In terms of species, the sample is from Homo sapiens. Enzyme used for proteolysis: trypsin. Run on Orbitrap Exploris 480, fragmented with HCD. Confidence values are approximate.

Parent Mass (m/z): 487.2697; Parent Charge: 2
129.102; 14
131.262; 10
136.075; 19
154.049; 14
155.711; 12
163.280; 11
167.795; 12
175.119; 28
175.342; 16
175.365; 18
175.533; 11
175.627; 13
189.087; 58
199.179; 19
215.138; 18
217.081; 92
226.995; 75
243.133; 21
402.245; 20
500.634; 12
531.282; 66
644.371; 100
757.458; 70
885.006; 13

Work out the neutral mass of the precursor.
Mass (neutral) 972.525 Da, computed as (m/z − 1.00728) × 2.

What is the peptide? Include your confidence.
SEIIELNR [high, 99%]

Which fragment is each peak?
175.119 = y1 | 189.087 = a2 | 215.138 = internal-EI-CO | 217.081 = b2 | 243.133 = internal-EI | 402.245 = y3 | 531.282 = y4 | 644.371 = y5 | 757.458 = y6

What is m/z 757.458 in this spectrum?
Ion y6 is the peak at m/z 757.458: the last 6 residues (IIELNR), charge 1+.